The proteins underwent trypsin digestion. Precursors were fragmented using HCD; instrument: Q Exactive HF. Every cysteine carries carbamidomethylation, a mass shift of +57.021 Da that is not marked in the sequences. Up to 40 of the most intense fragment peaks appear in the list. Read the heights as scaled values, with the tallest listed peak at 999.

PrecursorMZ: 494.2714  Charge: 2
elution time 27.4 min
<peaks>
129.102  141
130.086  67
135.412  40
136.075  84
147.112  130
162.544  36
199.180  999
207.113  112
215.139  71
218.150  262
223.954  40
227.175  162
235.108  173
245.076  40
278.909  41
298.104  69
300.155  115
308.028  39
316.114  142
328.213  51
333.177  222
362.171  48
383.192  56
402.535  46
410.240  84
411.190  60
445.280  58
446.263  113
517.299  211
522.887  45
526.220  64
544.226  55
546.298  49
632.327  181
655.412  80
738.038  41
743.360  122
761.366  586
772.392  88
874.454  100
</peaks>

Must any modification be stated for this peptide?
No.

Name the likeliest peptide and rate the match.
- LIEDALDAK [secure, 99%]

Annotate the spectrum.
199.18 a2, 761.37 y7, 218.15 y2, 333.18 y3, 517.30 y5, 632.33 y6, 227.18 b2, 316.11 internal EDA, 129.10 y1-H2O, 147.11 y1, 743.36 y7-H2O, 300.16 internal DAL, 446.26 y4, 874.45 y8, 298.10 internal EDA-H2O, 130.09 y1-NH3, 245.08 internal ED

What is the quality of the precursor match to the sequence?
The error is -0.2 ppm relative to the theoretical m/z of 494.2715.

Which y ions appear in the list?
y1, y2, y3, y4, y5, y6, y7 and y8.

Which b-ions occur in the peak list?
b2.

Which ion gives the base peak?
At m/z 199.180 the ion is a2, which denotes the first 2 residues (LI), charge 1+, minus CO.